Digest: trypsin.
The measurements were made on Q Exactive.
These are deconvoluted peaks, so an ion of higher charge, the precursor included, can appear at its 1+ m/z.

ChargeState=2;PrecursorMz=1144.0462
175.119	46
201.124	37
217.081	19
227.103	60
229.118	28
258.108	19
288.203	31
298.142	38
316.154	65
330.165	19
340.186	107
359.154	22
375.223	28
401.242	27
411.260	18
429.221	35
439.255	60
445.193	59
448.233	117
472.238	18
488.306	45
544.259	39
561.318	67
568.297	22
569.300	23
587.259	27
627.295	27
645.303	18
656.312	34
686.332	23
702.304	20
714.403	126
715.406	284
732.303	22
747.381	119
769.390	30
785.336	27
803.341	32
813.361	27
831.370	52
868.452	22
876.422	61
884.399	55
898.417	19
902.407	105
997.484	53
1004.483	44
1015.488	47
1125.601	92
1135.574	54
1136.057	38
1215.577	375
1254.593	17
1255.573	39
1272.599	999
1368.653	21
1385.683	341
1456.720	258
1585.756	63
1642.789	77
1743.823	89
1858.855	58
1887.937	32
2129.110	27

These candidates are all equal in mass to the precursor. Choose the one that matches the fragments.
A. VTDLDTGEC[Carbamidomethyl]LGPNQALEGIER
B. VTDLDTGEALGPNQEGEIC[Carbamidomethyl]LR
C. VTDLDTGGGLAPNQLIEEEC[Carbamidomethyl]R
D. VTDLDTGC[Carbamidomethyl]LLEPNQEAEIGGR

Selected: B, VTDLDTGEALGPNQEGEIC[Carbamidomethyl]LR. Count of matched b and y ions: 11 for A, 22 for B, 9 for C and 9 for D.

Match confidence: almost certain, 99%
Peak annotations: 175.12 [y1+]; 201.12 [b2+]; 217.08 [internal TD]; 229.12 [internal DL]; 258.11 [internal QE]; 288.20 [y2+]; 298.14 [b3-H2O+]; 316.15 [b3+]; 330.17 [internal TDL]; 359.15 [internal TGEA]; 445.19 [internal TDLD]; 448.23 [y3+]; 544.26 [b5+]; 561.32 [y4+]; 627.30 [b6-H2O+]; 645.30 [b6+]; 747.38 [y6+]; 813.36 [b8-H2O+]; 831.37 [b8+]; 876.42 [y7+]; 884.40 [b9-H2O+]; 902.41 [b9+]; 997.48 [b10-H2O+]; 1004.48 [y8+]; 1015.49 [b10+]; 1215.58 [y10+]; 1254.59 [y11-H2O+]; 1255.57 [y11-NH3+]; 1272.60 [y11+]; 1368.65 [y12-NH3+]; 1385.68 [y12+]; 1456.72 [y13+]; 1585.76 [y14+]; 1642.79 [y15+]; 1743.82 [y16+]; 1858.86 [y17+]